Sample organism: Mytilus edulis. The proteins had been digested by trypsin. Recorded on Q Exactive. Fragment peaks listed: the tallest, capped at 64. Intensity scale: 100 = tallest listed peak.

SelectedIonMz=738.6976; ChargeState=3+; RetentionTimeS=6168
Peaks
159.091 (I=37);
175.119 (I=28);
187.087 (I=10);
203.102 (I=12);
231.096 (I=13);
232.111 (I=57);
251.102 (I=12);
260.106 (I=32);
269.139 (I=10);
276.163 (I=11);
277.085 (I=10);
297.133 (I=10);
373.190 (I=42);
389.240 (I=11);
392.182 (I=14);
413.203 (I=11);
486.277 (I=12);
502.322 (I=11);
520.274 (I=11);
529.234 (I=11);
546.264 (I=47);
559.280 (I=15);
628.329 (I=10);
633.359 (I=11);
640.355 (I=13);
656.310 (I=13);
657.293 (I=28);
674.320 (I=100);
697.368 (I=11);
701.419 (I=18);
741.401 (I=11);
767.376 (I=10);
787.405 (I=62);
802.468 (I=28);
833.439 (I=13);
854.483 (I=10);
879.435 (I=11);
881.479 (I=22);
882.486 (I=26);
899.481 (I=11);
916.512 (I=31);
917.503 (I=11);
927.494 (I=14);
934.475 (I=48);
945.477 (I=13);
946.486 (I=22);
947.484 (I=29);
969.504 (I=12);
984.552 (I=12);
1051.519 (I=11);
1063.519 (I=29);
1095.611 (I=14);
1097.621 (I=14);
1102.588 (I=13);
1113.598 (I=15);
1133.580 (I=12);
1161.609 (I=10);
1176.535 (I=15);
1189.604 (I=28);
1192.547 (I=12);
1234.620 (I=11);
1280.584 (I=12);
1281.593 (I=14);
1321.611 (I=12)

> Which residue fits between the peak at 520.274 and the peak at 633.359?
Spacing 113.085 -> leucine or isoleucine (L/I), residue mass 113.084.

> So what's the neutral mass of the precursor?
2213.071 Da, which is the difference m/z − 1.00728 multiplied by 3.

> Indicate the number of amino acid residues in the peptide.
The peptide is 17 residues long.

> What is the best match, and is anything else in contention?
{"IKDYLLM(+15.99)EEEFIQNQER": "99%"}

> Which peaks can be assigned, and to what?
  175.119 y1
  392.182 DYL internal
  520.274 b4
  529.234 y4-NH3
  546.264 y4
  633.359 b5
  656.310 y5-H2O
  657.293 y5-NH3
  674.320 y5
  787.405 y6
  934.475 y7
  1063.519 y8
  1192.547 y9
  1321.611 y10

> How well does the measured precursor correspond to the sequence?
Error in ppm: +1.6 (calculated m/z 738.6964).

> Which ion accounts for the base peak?
The signal at m/z 674.320 is annotated y5: the last 5 residues (QNQER), charge 1+.

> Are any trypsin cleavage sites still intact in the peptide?
Cleavage did not occur after K2; the total is 1.

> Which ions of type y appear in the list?
y1, y4, y5, y6, y7, y8, y9 and y10.